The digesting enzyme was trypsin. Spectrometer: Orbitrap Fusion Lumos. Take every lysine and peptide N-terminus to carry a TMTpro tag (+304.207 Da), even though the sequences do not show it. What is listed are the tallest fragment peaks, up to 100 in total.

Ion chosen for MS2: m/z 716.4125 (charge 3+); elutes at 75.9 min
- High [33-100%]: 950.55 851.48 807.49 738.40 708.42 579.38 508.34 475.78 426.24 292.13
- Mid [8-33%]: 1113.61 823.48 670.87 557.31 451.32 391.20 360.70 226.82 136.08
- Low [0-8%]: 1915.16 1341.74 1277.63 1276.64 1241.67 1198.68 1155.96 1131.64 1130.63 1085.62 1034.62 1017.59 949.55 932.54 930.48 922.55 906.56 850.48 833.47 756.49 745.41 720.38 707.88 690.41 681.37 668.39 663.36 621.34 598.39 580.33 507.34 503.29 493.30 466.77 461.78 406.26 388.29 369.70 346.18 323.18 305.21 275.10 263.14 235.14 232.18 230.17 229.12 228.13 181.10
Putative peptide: TSSTGLVYQVVEAGK [0.99]
Modifications: only the fixed ones
Mass error: +1.2 ppm
Share of listed intensity explained: 76%
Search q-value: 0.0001
Neutral mass: 2146.216 Da
Assignments: b6 (851.48); y2 (508.34); b7 (950.55); b5 (738.40); y3 (579.38); y4 (708.42); internal-YQ (292.13); y5 (807.49); imm(Y) (136.08); y1 (451.32); b8 (1113.61); internal-VYQ (391.20); a6 (823.48); y4-H2O (690.41); y6 (906.56); b9 (1241.67); b4 (681.37); internal-VE (229.12); b3 (580.33); tag ion (305.21); b1 (406.26); a7 (922.55); internal-VY (263.14); b2 (493.30); internal-VY-CO (235.14); internal-QV (228.13); b5-H2O (720.38); b6-H2O (833.47); b4-H2O (663.36); y7 (1034.62); a8 (1085.62); y7-NH3 (1017.59); b7-H2O (932.54)